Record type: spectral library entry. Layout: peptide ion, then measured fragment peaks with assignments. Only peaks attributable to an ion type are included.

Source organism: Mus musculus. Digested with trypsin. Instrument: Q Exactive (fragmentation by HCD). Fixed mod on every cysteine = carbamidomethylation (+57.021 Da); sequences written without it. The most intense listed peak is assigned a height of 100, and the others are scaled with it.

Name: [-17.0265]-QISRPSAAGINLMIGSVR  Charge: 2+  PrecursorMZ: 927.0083
- 1385.759 [100] "y14"
- 175.119 [89] "y1"
- 918.000 [72] "p-H2O++"
- 468.258 [56] "b4"
- 1130.633 [36] "y11"
- 1322.693 [32] "b13"
- 1078.562 [30] "b11"
- 1650.895 [29] "a17"
- 1191.644 [25] "b12"
- 1059.596 [25] "y10"
- 1201.683 [24] "y12"
- 596.327 [22] "b12++"
- 1435.765 [21] "b14"
- 1579.821 [18] "b16"
- 401.213 [17] "y4-NH3"
- 762.921 [16] "y15-NH3++"
- 851.434 [16] "b9"
- 1678.881 [16] "b17"
- 889.493 [16] "y8"
- 1288.697 [12] "y13"
- 514.300 [12] "y5-NH3"
- 1492.796 [12] "b15"
- 257.161 [11] "y2-NH3"
- 1407.770 [11] "a14"
- 531.325 [11] "y5"
- 197.128 [10] "a2"
- 418.239 [10] "y4"
Est. probability: 0.99

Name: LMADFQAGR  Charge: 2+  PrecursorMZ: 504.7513
- 86.097 [100] "immonium L/I"
- 84.045 [21] "immonium Q-NH3"
- 764.368 [19] "y7"
- 217.137 [17] "a2"
- 175.119 [12] "y1"
- 578.305 [9] "y5"
- 101.071 [7] "immonium Q"
- 693.332 [6] "y6"
- 245.132 [6] "b2"
- 120.081 [5] "immonium F"
- 895.406 [5] "y8"
- 104.053 [4] "immonium M"
- 158.092 [2] "y1-NH3"
- 303.177 [2] "y3"
- 431.237 [2] "y4"
Est. probability: 0.99

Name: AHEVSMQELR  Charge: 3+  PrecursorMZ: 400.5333
- 104.053 [100] "immonium M"
- 209.103 [85] "b2"
- 175.119 [81] "y1"
- 528.277 [80] "y4-NH3"
- 288.203 [76] "y2"
- 338.146 [76] "b3"
- 545.304 [75] "y4"
- 417.245 [72] "y3"
- 84.045 [64] "immonium E-H2O"
- 86.097 [63] "immonium L/I"
- 506.236 [56] "b5-H2O"
- 524.246 [42] "b5"
- 101.071 [30] "immonium Q"
- 437.214 [26] "b4"
- 158.092 [23] "y1-NH3"
- 110.071 [22] "immonium H"
- 271.176 [18] "y2-NH3"
- 102.055 [15] "immonium E"
- 264.150 [15] "y4-H2O++"
- 527.293 [12] "y4-H2O"
- 181.108 [10] "a2"
- 676.345 [9] "y5"
- 637.276 [8] "b6-H2O"
- 267.109 [8] "int HE"
- 112.087 [8] "immonium R-NH3"
- 409.219 [6] "a4"
- 320.135 [6] "b3-H2O"
- 262.625 [5] "b5++"
- 496.252 [5] "y8++"
Est. probability: 0.99

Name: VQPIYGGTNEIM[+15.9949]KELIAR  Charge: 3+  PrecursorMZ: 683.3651
- 183.148 [100] "int PI-CO"
- 805.912 [68] "y14++"
- 773.911 [52] "y14-CH4SO++"
- 211.143 [41] "int PI"
- 228.133 [40] "b2"
- 910.980 [35] "y16++"
- 211.107 [31] "b2-NH3"
- 878.980 [28] "y16-CH4SO++"
- 812.497 [24] "y7-CH4SO"
- 729.459 [17] "y6"
- 472.323 [16] "y4"
- 876.495 [16] "y7"
- 175.118 [14] "y1"
- 601.365 [14] "y5"
- 1383.752 [13] "y13-CH4SO"
- 246.155 [13] "y2"
- 925.579 [13] "y8-CH4SO"
- 1546.818 [13] "y14-CH4SO"
- 374.206 [10] "int PIY"
- 862.456 [10] "y15++"
- 695.869 [9] "y12++"
- 1447.754 [9] "y13"
- 989.575 [9] "y8"
- 359.239 [8] "y3"
- 830.456 [8] "y15-CH4SO++"
- 1168.665 [7] "y10-CH4SO"
- 1054.619 [7] "y9-CH4SO"
- 1610.821 [7] "y14"
- 796.905 [7] "y14-H2O++"
- 663.869 [7] "y12-CH4SO++"
- 902.474 [6] "y16-NH3++"
- 667.357 [5] "y11++"
- 1232.662 [5] "y10"
- 1326.728 [5] "y12-CH4SO"
- 1390.729 [4] "y12"
- 200.139 [4] "a2"
- 325.186 [4] "b3"
- 1118.618 [4] "y9"
Est. probability: 0.99

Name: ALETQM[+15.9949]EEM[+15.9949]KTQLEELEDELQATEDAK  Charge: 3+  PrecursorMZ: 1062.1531
- 1248.557 [100] "y11"
- 634.304 [89] "y6"
- 1119.516 [79] "y10"
- 1361.645 [41] "y12"
- 563.266 [37] "y5"
- 243.133 [37] "int LE"
- 218.150 [32] "y2"
- 653.786 [31] "b11-H2O++"
- 1490.692 [31] "y13"
- 762.359 [30] "y7"
- 333.176 [29] "y3"
- 372.176 [28] "int LEE"
- 1619.731 [27] "y14"
- 462.220 [27] "y4"
- 875.444 [23] "y8"
- 245.077 [21] "int ED"
- 1004.497 [20] "y9"
- 1452.641 [18] "b12"
- 1472.662 [17] "y13-H2O"
- 847.890 [16] "b14++"
Est. probability: 0.99

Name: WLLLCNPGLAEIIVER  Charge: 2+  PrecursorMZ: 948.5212
- 1096.635 [100] "y10"
- 300.170 [59] "b2"
- 1370.708 [46] "y12"
- 1210.677 [39] "y11"
- 272.175 [38] "a2"
- 1483.794 [30] "y13"
- 413.253 [25] "b3"
- 999.582 [20] "y9"
- 829.476 [19] "y7"
- 1596.873 [14] "y14"
- 175.119 [11] "y1"
- 227.174 [10] "int LL"
- 629.396 [8] "y5"
- 159.091 [8] "immonium W"
- 758.435 [8] "y6"
- 942.558 [8] "y8"
- 275.080 [7] "int CN"
- 199.180 [7] "int LL-CO"
- 304.160 [6] "y2"
- 526.337 [5] "b4"
- 516.316 [5] "y4"
- 403.231 [4] "y3"
Est. probability: 0.99